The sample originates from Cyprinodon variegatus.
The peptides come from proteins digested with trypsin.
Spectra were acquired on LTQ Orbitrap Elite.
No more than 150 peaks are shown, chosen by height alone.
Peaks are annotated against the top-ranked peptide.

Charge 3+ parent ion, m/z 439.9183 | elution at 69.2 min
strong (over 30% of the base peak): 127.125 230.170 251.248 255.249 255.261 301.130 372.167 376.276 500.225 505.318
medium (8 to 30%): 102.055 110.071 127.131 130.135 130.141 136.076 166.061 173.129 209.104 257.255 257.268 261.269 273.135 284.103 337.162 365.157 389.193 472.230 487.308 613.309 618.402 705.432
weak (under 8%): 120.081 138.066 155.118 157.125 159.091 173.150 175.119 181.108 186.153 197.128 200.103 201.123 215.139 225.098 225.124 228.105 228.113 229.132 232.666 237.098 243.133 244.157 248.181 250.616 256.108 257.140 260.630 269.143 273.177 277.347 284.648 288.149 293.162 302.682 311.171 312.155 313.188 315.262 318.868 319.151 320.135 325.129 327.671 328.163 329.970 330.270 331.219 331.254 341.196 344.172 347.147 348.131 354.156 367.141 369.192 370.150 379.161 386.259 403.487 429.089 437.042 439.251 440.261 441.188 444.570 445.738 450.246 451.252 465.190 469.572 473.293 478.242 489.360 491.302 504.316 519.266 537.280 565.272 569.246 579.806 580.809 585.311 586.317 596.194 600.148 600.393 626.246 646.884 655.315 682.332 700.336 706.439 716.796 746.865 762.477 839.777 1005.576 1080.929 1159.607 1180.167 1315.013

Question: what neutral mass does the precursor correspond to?
1316.733 Da = 3 × (m/z − 1.00728).

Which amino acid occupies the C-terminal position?
K (lysine).

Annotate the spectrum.
376.28: y1 +K[TMT6plex]
505.32: y2 +E
618.40: y3 +L
705.43: y4 +S
301.13: b2 +YH
372.17: b3 +A
500.23: b4 +Q
250.62: b4++
613.31: b5 +L
700.34: b6 +S
487.31: y2-H2O
244.16: y2-H2O++
600.39: y3-H2O
354.16: b3-H2O
682.33: b6-H2O
273.14: a2
344.17: a3
472.23: a4
585.31: a5
173.13: int. LS-CO
181.11: int. HA-CO
200.10: int. AQ
201.12: int. LS
209.10: int. HA
215.14: int. LE-CO
225.12: int. LE-H2O
243.13: int. LE
313.19: int. AQL
337.16: int. HAQ
450.25: int. HAQL
102.06: imm. E
110.07: imm. H
136.08: imm. Y
230.17: cleaved tag
127.13: reporter ion
127.13: reporter ion
130.14: reporter ion
130.14: reporter ion
586.32: a5 isotope
706.44: y4 isotope

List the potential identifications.
YHAQLSLEK[TMT6plex] - 99%

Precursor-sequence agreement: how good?
Theoretical m/z = 439.9170, thus error = +3.0 ppm.

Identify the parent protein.
Basigin (A0A3Q2FJP5), residues 190 to 198; it is shared, with other genes numbering 1.

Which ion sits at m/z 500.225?
m/z: 500.225 | Ion: b4 | Description: the first 4 residues (YHAQ), charge 1+

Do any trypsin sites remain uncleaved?
No.